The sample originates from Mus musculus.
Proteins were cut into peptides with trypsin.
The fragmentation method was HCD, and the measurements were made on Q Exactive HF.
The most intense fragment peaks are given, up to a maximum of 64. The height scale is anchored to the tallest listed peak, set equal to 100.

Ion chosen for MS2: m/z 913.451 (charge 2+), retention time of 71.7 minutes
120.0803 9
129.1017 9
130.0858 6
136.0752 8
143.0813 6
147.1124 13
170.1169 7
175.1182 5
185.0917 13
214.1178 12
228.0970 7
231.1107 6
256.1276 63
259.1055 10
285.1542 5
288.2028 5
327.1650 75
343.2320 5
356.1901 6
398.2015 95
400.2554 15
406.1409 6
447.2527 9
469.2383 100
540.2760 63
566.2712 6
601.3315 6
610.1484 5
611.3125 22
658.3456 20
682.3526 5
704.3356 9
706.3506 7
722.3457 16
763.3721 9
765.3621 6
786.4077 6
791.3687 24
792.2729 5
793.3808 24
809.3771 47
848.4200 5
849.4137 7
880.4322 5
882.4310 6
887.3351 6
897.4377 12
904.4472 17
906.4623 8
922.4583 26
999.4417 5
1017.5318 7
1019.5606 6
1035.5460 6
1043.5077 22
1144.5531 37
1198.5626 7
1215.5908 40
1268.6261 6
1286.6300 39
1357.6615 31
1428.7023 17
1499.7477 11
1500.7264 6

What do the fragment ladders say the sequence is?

The 2+ precursor ion, m/z 913.451, has neutral mass 1824.887 Da.

y series from the C-terminal end, starting value H2O + H+ (19.018):
y1 147.1124: +128.0946 = K
y3 343.2320: +196.1196 = perhaps P + V (order unknown)
y4 400.2554: +57.0234 = G
y6 601.3315: +201.0761 = perhaps N + S (order unknown)
y7 658.3456: +57.0141 = G
y8 786.4077: +128.0621 = Q
y10 1043.5077: +257.1000 = perhaps A + W, or C(+57.02) + P, or E + Q (order unknown)
y11 1144.5531: +101.0454 = T
y12 1215.5908: +71.0377 = A
y13 1286.6300: +71.0392 = A
y14 1357.6615: +71.0315 = A
y15 1428.7023: +71.0408 = A
y16 1499.7477: +71.0454 = A
MH+ minus the last y ion: 326.15 = a gap, left open

b series | from N-terminus | start H+ (1.007):
b2 185.0917: +184.0844 = perhaps P + S (order unknown)
b3 256.1276: +71.0359 = A
b4 327.1650: +71.0374 = A
b5 398.2015: +71.0365 = A
b6 469.2383: +71.0368 = A
b7 540.2760: +71.0377 = A
b8 611.3125: +71.0365 = A
b9 682.3526: +71.0401 = A

Partial sequence: <gap 184.0844>AAAAAAAT<gap 257.1000>QG<gap 201.0761>G<gap 196.1196>K.

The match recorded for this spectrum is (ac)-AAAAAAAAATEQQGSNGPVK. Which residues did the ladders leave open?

184.0844: (ac)-AA, 184.085 by calculation
257.1000: EQ, 257.101 by calculation
201.0761: SN, 201.075 by calculation
196.1196: PV, 196.121 by calculation
Calculated mass 1824.897 Da; observed 1824.887 Da.

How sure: 99%
Assignments: 129.1017 y1-18, 130.0858 y1-17, 143.0813 int. AA, 147.1124 y1, 185.0917 b2, 214.1178 int. AAA, 256.1276 b3, 285.1542 int. AAAA, 327.1650 b4, 343.2320 y3, 398.2015 b5, 400.2554 y4, 469.2383 b6, 540.2760 b7, 601.3315 y6, 611.3125 b8, 658.3456 y7, 682.3526 b9, 786.4077 y8, 848.4200 y19-17^2, 897.4377 y9-17, 904.4472 prec-18^2, 1043.5077 y10, 1144.5531 y11, 1198.5626 y12-17, 1215.5908 y12, 1268.6261 y13-18, 1286.6300 y13, 1357.6615 y14, 1428.7023 y15, 1499.7477 y16